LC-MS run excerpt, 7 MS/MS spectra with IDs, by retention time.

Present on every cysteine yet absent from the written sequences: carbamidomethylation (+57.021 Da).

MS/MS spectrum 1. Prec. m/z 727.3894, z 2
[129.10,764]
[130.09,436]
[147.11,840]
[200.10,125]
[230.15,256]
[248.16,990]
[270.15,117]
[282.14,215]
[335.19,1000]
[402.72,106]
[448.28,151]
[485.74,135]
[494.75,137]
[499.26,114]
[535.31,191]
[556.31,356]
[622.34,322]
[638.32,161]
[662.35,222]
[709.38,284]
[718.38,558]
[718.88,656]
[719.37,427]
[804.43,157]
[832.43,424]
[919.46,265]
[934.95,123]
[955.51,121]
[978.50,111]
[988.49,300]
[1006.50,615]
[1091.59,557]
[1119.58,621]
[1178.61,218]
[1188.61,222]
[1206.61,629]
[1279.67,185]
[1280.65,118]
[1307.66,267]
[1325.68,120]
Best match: LNDRGYISSLSTK
Match confidence: almost certain, 99%
Fragment ions:
mz,ion
335.19,y3
248.16,y2
147.11,y1
129.10,y1-H2O
718.88,precursor-H2O++ isotope
1206.61,b11
1119.58,b10
1006.50,b9
718.38,precursor-H2O++
1091.59,a10
130.09,y1-NH3
832.43,b7
556.31,y10++
622.34,y6
988.49,b9-H2O
1307.66,b12
919.46,b8
230.15,y2-H2O
1188.61,b11-H2O
1178.61,a11
535.31,y5
1279.67,a12
804.43,a7
448.28,y4
494.75,b9-H2O++
955.51,y9
499.26,b4
978.50,a9

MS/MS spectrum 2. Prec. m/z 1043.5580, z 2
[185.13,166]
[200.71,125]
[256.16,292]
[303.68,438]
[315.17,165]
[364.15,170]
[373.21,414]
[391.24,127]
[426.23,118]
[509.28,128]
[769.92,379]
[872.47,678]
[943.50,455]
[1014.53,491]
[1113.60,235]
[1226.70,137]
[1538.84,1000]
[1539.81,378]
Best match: ALAYEPTGGIVAAPTTSLPEK
Match confidence: highly likely, 90%
Fragment ions:
mz,ion
1538.84,y16
872.47,y8
1014.53,y10
943.50,y9
373.21,y3
769.92,y16++
256.16,b3
1113.60,y11
364.15,int AYE
185.13,b2
1226.70,y12
426.23,int PTGGI

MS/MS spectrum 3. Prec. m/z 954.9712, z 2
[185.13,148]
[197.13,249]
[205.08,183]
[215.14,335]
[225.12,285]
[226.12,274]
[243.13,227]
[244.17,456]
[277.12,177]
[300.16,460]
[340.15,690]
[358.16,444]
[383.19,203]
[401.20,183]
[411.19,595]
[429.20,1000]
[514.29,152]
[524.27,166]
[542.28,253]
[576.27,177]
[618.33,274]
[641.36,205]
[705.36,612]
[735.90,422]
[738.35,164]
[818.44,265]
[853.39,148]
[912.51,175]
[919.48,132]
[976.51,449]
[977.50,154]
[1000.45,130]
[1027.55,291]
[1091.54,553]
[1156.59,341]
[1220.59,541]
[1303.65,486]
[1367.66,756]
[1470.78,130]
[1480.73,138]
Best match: EIDALFEDGTISGGM[+15.9949]LPK
Match confidence: almost certain, 99%
Fragment ions:
mz,ion
429.20,b4
1367.66,y13
340.15,b3-H2O
705.36,y7
411.19,b4-H2O
1091.54,y11
1220.59,y12
1303.65,y13-CH4SO
300.16,int IDA
244.17,y2
976.51,y10
358.16,b3
1156.59,y12-CH4SO
215.14,a2
1027.55,y11-CH4SO
225.12,b2-H2O
618.33,y6
818.44,y8
542.28,b5
243.13,b2
641.36,y7-CH4SO
401.20,a4
277.12,int FE
524.27,b5-H2O
514.29,a5
185.13,int AL
1480.73,y14

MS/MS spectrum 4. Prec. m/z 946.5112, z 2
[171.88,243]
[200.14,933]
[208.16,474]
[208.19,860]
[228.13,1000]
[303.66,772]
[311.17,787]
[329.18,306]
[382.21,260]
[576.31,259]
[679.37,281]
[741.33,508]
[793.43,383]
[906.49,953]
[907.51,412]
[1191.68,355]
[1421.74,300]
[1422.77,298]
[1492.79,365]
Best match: NLTAATETAILNANYIAK
Match confidence: highly likely, 90%
Fragment ions:
mz,ion
228.13,b2
906.49,y8
200.14,a2
311.17,b3-H2O
793.43,y7
1492.79,y14
1191.68,y11
329.18,b3
1421.74,y13
679.37,y6
382.21,b4-H2O

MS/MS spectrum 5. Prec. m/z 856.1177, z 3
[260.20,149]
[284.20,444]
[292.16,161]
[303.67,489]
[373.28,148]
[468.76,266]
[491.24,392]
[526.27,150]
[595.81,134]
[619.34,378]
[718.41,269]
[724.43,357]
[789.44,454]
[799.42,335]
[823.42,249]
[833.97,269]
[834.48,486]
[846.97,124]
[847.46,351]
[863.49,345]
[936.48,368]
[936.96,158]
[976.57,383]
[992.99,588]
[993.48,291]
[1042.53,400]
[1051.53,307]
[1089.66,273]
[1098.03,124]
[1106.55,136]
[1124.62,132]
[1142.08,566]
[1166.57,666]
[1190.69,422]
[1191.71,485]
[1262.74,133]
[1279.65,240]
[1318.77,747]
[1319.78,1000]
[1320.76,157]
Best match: VAIAQVLKDEGYIDDFAVKSEGAK
Match confidence: almost certain, 99%
Fragment ions:
mz,ion
1166.57,y11
992.99,y18++
1142.08,y21++
789.44,y8
284.20,b3
1042.53,y19++
491.24,y5
619.34,y6
799.42,y22+++
1051.53,y10
718.41,y7
468.76,y9++
1279.65,y12
526.27,y10++
1106.55,y20++
1124.62,b11
1098.03,y20-NH3++

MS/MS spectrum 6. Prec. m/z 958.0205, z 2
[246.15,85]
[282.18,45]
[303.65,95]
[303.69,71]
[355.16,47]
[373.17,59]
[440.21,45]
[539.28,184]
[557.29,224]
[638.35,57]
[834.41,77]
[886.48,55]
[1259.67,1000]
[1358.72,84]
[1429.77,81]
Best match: DGVTLAVPLYALNQVDAR
Match confidence: highly likely, 90%
Fragment ions:
mz,ion
1259.67,y11
557.29,b6
539.28,b6-H2O
246.15,y2
1358.72,y12
1429.77,y13
373.17,b4
638.35,b7-H2O
886.48,y8
355.16,b4-H2O

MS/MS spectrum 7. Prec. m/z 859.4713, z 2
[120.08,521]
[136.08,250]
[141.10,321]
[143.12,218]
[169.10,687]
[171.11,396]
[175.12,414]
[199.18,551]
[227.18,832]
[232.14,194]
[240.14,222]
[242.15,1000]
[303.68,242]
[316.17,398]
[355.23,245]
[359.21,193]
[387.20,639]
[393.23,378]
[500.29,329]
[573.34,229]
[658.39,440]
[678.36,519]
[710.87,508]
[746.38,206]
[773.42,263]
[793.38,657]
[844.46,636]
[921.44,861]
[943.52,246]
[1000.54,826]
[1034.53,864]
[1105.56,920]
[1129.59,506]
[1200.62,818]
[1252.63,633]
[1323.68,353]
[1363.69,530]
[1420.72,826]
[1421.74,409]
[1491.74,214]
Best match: LLAPAFALQDAVDAFR
Match confidence: almost certain, 99%
Fragment ions:
mz,ion
242.15,int LQ
1105.56,y10
1034.53,y9
921.44,y8
227.18,b2
1420.72,y13
169.10,int AP
793.38,y7
387.20,int APAF
1252.63,y11
199.18,a2
120.08,immonium F
678.36,y6
710.87,y13++
175.12,y1
316.17,int PAF
171.11,int AV
393.23,y3
1323.68,y12
500.29,int PAFAL
141.10,int AP-CO
240.14,int APA
143.12,int AV-CO
1491.74,y14
746.38,y14++

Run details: The sample originates from Burkholderia sp. H5.7(2011). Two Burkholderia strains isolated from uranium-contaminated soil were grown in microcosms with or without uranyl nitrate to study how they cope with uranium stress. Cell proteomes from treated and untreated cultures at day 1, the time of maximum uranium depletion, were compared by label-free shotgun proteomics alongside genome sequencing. Sample conditions: strain: SRS-46; genome: SAMN08567954; material: cells; treatment: untreated (no uranium); dose: 0 µM uranium; time: 1 day; medium: 4 M medium with 0.04% yeast extract. Proteins were cut into peptides with trypsin. Instrument = Q Exactive.